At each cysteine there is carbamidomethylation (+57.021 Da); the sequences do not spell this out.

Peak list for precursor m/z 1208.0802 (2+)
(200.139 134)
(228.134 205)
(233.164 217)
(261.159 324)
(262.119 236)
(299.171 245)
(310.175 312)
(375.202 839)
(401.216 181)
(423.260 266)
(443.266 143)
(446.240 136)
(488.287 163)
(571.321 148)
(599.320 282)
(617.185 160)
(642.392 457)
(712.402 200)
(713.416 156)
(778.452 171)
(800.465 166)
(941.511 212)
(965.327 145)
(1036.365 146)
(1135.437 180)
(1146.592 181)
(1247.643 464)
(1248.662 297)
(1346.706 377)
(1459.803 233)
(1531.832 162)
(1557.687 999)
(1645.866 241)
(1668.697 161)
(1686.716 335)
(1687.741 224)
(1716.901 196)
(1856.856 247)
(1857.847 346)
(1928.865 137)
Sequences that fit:
1) LFNLAGLEPDCEDYGQAVIYK, 0.99
Modified residues: only the fixed ones
Error: -0.2 ppm
Intensity explained: 52%
Cleavages seen: 9 of 20
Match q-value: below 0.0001
Protein: Arsenite methyltransferase (SPO2690, Q5LQ06)
Organism: Ruegeria pomeroyi
Measured neutral mass: 2414.146 Da
Residues the ladder does not order: L1-F2, A5-L7, P9-D13, G15-V18, Y20-K21
Peak labels:
(200.139 134) (internal NL-CO)
(228.134 205) (internal NL)
(233.164 217) (a2)
(261.159 324) (b2)
(262.119 236) (internal FN)
(299.171 245) (internal NLA)
(310.175 312) (y2)
(375.202 839) (b3)
(401.216 181) (?)
(423.260 266) (y3)
(443.266 143) (?)
(446.240 136) (internal FNLA)
(488.287 163) (b4)
(571.321 148) (?)
(599.320 282) (b6-NH3)
(617.185 160) (internal PDCED)
(642.392 457) (?)
(712.402 200) (b7-NH3)
(713.416 156) (?)
(778.452 171) (y7)
(800.465 166) (?)
(941.511 212) (y8)
(965.327 145) (?)
(1036.365 146) (?)
(1135.437 180) (?)
(1146.592 181) (?)
(1247.643 464) (?)
(1248.662 297) (?)
(1346.706 377) (?)
(1459.803 233) (?)
(1531.832 162) (?)
(1557.687 999) (y13)
(1645.866 241) (?)
(1668.697 161) (?)
(1686.716 335) (y14)
(1687.741 224) (?)
(1716.901 196) (?)
(1856.856 247) (?)
(1857.847 346) (?)
(1928.865 137) (?)

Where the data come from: Organisms in this study: Alteromonas macleodii and Ruegeria pomeroyi DSS-3. Experimental condition: strain: DSS-3; material: cells; medium: acetate. The digesting enzyme was trypsin. Spectra were acquired on Orbitrap Fusion.